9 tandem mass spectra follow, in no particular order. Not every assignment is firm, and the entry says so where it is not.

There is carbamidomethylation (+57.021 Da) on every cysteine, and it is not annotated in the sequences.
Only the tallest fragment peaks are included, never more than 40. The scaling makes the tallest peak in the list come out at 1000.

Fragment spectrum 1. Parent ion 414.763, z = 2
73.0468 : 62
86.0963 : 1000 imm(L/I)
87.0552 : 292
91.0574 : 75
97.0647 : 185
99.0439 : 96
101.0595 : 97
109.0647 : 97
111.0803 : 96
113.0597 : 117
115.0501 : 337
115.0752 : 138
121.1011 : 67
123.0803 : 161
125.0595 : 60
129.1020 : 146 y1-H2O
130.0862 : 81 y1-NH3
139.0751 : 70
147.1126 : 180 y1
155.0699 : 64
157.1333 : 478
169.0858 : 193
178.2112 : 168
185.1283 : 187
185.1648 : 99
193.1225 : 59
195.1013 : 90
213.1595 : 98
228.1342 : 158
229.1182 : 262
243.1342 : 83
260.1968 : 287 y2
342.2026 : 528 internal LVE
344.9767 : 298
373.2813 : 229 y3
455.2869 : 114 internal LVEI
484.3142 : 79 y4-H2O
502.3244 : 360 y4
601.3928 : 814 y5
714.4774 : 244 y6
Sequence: [-18.0106]-ELVEIIK isolated at M+3, secure, 99%
Mods: cyclisation to pyroglutamate on the N-terminus | Calculated monoisotopic mass: 824.5008 Da | Measured neutral mass: 827.511 Da (M+3 peak)

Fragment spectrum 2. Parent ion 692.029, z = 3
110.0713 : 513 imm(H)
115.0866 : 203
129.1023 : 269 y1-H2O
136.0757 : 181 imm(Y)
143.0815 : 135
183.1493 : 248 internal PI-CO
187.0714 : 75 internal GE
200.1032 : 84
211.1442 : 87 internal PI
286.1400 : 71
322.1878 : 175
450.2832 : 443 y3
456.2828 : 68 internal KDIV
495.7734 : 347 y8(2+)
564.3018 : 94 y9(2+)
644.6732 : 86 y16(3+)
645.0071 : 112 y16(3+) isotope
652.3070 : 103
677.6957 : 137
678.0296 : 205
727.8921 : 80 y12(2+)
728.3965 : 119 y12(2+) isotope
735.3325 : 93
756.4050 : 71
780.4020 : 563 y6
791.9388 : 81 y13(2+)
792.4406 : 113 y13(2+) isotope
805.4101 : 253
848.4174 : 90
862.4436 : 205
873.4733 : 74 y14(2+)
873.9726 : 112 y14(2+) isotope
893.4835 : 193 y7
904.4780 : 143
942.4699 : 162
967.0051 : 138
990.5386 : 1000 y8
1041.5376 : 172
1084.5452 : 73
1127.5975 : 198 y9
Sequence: [+42.0106]-VGEYKDIVHPISQDFRK isolated at M+1, secure, 99%
Mods: acetylation on the N-terminus | Calculated monoisotopic mass: 2072.0691 Da | Measured neutral mass: 2073.065 Da (M+1 peak)

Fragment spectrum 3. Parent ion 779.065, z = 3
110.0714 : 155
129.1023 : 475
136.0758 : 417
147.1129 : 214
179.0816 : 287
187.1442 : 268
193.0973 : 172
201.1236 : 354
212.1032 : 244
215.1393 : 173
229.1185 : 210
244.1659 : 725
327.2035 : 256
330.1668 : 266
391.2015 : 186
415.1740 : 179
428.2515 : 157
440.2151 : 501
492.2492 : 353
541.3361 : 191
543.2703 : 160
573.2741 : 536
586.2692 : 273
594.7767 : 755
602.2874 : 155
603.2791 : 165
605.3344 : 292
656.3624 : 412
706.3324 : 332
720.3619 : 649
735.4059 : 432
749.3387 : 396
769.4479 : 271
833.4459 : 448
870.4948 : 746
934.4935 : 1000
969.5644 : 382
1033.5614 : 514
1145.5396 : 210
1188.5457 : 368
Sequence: none found
Measured neutral mass: 2334.173 Da

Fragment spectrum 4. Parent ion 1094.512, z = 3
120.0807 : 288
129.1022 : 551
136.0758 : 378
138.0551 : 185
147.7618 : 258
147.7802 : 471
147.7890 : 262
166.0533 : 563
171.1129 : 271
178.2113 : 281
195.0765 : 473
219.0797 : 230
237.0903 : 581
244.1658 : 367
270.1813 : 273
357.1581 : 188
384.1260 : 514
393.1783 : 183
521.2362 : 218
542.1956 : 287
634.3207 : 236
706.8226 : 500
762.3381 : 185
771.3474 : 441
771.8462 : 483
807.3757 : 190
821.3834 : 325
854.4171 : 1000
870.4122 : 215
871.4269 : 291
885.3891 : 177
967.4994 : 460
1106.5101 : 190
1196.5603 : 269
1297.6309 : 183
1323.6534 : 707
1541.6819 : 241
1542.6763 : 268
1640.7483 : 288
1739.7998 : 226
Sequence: unknown
Measured neutral mass: 3280.514 Da

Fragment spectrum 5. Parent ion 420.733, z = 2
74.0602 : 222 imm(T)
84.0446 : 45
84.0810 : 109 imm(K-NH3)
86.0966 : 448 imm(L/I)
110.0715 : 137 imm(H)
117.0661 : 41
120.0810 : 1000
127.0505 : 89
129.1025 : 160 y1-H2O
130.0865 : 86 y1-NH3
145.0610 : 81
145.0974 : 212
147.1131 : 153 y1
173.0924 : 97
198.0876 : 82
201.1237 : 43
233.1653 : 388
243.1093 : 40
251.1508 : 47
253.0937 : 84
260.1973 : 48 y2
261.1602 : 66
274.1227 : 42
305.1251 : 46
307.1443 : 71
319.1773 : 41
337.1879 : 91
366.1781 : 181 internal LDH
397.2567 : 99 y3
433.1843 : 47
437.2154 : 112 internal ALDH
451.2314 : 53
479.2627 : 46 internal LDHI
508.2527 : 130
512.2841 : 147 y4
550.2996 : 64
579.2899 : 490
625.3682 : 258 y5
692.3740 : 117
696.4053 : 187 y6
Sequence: [+42.0106]-TALDHIK isolated at M+1, probable, 90%
Mods: acetylation on the N-terminus | Calculated monoisotopic mass: 838.4549 Da | Measured neutral mass: 839.451 Da (M+1 peak)

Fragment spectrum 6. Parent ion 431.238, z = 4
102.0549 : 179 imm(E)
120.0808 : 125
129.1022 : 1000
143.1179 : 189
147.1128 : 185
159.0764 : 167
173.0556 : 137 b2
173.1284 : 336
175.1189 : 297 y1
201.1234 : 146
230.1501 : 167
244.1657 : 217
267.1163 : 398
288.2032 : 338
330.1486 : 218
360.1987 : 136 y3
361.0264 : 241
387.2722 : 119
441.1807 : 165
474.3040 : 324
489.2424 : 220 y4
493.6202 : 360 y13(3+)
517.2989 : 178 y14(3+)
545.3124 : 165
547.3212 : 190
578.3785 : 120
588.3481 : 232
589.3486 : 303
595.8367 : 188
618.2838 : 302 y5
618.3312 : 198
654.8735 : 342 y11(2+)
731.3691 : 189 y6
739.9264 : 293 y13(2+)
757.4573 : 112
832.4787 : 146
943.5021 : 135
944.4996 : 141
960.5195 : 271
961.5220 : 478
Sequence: GN[+0.9840]AGLVRPPKLEEGQR, secure, 99%
Mods: deamidation on N2 | Calculated monoisotopic mass: 1720.9220 Da | Measured neutral mass: 1720.923 Da

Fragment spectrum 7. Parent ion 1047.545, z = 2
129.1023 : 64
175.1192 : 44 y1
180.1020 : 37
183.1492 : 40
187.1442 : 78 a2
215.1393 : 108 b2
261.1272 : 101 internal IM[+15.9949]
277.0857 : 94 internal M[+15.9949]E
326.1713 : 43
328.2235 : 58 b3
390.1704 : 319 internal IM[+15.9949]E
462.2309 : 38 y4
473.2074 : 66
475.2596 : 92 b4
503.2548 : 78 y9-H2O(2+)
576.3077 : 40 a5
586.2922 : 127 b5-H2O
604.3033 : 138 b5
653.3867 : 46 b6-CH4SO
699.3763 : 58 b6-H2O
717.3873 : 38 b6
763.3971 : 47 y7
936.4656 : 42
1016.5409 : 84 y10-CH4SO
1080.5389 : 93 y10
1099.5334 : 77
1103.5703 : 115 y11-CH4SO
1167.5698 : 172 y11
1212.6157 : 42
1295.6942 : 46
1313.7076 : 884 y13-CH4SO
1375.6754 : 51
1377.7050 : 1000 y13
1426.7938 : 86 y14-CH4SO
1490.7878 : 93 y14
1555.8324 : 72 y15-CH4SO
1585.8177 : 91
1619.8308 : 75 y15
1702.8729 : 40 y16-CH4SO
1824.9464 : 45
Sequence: TIIM[+15.9949]ELPISGLM[+15.9949]STLSAER, secure, 99%
Mods: oxidation on M4 and oxidation on M12 | Calculated monoisotopic mass: 2093.0748 Da | Measured neutral mass: 2093.075 Da

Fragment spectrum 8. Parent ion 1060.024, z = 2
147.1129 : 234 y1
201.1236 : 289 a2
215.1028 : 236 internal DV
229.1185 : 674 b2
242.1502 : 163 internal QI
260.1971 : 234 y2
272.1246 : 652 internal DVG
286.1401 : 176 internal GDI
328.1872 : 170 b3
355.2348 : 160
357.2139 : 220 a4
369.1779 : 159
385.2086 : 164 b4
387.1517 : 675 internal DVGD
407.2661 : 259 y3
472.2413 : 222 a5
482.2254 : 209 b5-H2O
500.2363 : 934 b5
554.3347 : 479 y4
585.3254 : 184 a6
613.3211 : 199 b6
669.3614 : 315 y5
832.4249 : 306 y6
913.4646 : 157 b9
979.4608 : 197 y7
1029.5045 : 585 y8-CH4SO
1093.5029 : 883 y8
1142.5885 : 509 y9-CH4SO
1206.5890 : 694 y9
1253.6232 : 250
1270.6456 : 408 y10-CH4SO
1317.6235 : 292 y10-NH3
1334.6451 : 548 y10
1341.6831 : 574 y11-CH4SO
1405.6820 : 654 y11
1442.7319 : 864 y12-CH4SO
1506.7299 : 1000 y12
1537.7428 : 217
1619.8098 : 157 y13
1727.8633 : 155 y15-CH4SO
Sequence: IDVGDITAQINM[+15.9949]YDFFIK, secure, 99%
Mods: oxidation on M12 | Calculated monoisotopic mass: 2118.0343 Da | Measured neutral mass: 2118.033 Da

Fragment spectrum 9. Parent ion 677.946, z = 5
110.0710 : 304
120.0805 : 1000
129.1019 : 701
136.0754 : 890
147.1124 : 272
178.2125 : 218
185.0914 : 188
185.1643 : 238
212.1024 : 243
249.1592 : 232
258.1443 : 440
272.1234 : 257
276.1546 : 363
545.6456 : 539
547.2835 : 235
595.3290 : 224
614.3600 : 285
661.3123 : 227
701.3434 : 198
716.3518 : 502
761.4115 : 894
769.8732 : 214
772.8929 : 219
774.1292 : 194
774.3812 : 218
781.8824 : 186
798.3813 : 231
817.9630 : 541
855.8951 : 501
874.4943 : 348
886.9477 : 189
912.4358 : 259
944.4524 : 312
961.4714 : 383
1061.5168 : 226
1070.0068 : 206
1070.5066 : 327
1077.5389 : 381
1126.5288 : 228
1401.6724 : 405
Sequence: not identified
Measured neutral mass: 3384.694 Da

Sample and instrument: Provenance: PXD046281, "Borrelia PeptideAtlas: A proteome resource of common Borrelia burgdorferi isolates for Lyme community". The sample derives from Borreliella burgdorferi.